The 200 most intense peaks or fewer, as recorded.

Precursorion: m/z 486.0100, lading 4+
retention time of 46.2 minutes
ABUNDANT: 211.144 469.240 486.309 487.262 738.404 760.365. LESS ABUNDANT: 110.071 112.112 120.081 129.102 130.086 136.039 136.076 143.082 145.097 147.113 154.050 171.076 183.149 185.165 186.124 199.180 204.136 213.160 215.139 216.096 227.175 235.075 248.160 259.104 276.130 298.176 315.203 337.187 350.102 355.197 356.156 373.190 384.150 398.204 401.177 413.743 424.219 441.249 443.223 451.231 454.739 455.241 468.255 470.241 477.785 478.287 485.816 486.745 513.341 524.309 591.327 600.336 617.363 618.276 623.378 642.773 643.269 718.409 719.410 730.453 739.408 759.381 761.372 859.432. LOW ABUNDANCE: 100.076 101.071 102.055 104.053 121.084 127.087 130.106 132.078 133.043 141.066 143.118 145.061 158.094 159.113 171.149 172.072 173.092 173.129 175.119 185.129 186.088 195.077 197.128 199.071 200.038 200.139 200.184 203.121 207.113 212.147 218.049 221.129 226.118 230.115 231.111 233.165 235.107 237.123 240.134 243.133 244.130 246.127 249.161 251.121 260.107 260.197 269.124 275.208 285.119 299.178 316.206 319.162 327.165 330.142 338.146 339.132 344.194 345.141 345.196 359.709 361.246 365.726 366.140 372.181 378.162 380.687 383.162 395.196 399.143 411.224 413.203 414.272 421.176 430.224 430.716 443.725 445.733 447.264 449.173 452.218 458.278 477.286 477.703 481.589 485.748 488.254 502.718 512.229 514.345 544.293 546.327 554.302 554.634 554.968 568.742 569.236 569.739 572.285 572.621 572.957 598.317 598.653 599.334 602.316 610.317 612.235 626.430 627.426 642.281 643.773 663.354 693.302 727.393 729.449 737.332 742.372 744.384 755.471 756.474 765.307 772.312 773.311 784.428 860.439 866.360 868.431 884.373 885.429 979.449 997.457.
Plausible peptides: {"IITC(+57.02)HIGNGGSITAVKDGK": "highly likely, 90%"}
Elemental formula: C82H141N25O27S
Calculated monoisotopic mass: 1940.0149 Da
Error: -2.1 ppm
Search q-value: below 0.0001
Measured neutral mass: 1940.011 Da
Residues the ladder does not order: T3-C4, H5-I6, G7-I12
Peak identities: y1 (147.113); y2 (204.136); y3 (319.162); y4 (447.264); y5 (546.327); y6 (617.363); y7 (718.409); y7^2+ (359.709); y13^2+ (602.316); y15^2+ (727.393); y17^3+ (572.285); b2 (227.175); b4 (488.254); b6 (738.404); y1-18 (129.102); y1-17 (130.086); y2-18 (186.124); y4-17 (430.224); y6-17 (600.336); a2 (199.180); imm(H) (110.071); imm(C(cam)) (133.043); y1-18 isotope (130.106); a2 isotope (200.184); y17^3+ isotope (572.621); y17^3+ 2nd isotope (572.957); y7 isotope (719.410); b6 isotope (739.408)
Probably mixed in: SM(+15.99)DVYITK (2+, m/z 486.74): b2 (235.075); y2 (248.160); b3 (350.102); y3 (361.246); b4 (449.173); y4 (524.309); b5 (612.235); y5 (623.378)

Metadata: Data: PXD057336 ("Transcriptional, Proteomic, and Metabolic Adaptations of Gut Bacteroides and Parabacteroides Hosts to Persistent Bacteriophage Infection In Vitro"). Digestion: trypsin. How were the spectra acquired? On Orbitrap Exploris 480, using HCD.